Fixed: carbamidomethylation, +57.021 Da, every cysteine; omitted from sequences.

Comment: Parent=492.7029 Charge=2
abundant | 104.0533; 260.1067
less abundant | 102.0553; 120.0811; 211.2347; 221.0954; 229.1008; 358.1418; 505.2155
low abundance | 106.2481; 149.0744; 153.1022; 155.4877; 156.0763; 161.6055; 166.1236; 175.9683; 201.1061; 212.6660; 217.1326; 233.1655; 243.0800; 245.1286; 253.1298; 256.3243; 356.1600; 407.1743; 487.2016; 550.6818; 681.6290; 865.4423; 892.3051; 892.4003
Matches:
#1 MQFPMEMA | 0.30
Fragment ions: 104.05 immonium M; 260.11 b2; 358.14 internal PME; 120.08 immonium F; 229.10 internal PM; 221.10 y2; 505.22 internal FPME; 102.06 immonium E; 407.17 b3; 245.13 internal FP; 243.08 b2-NH3; 201.11 internal PM-CO; 487.20 b4-NH3; 217.13 internal FP-CO

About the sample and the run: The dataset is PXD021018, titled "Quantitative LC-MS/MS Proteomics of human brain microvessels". This one is from Homo sapiens. Proteins were proteolysed with trypsin. MS instrument: Q Exactive HF | fragmentation: HCD.